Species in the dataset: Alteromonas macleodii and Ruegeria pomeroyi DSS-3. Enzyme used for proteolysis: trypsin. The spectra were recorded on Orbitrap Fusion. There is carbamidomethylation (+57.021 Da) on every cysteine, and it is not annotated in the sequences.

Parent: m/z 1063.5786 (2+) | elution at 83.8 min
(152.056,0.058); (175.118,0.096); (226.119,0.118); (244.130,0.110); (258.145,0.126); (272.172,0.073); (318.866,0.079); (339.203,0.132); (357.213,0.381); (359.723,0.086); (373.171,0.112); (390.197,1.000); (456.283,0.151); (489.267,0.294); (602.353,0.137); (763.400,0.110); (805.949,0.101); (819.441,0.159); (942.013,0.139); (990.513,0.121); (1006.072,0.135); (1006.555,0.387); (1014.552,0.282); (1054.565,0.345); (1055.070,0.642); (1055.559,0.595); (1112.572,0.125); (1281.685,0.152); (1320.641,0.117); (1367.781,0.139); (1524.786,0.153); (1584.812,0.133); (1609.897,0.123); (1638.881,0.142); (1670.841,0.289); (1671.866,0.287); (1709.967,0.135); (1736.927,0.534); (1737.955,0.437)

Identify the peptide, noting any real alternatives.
{"DKLVSSEVRPAVENLVNEK": "near certain"}

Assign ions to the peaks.
b2-H2O: 226.119
b2: 244.130
y2-H2O: 258.145
b3-H2O: 339.203
b3: 357.213
y3-NH3: 373.171
y3: 390.197
b4: 456.283
y4: 489.267
y5: 602.353
b15++: 819.441
y17++: 942.013
b18++: 990.513
y18++: 1006.072
b9: 1014.552
parent-H2O++: 1054.565
parent-NH3++: 1055.070
y12: 1367.781
b14: 1524.786
y15: 1670.841
b16: 1736.927